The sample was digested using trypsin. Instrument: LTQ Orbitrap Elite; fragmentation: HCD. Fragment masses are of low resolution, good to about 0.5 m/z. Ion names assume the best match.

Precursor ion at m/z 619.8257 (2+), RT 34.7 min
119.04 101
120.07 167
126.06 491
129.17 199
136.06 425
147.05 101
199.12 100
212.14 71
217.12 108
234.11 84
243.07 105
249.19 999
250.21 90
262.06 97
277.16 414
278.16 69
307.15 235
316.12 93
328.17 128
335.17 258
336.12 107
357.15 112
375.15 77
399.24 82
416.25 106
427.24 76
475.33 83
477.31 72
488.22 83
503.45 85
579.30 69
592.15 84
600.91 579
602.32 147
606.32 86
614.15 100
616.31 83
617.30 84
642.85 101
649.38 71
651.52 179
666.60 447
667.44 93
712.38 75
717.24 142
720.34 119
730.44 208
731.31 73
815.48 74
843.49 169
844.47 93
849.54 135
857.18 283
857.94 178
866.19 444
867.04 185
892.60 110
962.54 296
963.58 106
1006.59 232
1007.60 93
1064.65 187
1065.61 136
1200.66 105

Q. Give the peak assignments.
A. 120.07: y1 +T, 475.33: y4 +KNI, 606.32: y5 +M, 720.34: y6 +N, 849.54: y7 +E, 962.54: y8 +I, 277.16: b2 +YI, 892.60: b7, 1006.59: b8 +N, 616.31: b5-17, 249.19: a2, 963.58: y8+i, 1007.60: b8+i

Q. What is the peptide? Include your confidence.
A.
* YIIENMKNIT [99%]

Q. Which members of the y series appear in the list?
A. y1, y4, y5, y6, y7 and y8.

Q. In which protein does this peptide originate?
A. Thioredoxin reductase (Ccel_1779, B8I2Y7, Ruminiclostridium cellulolyticum), residues 299 to 308.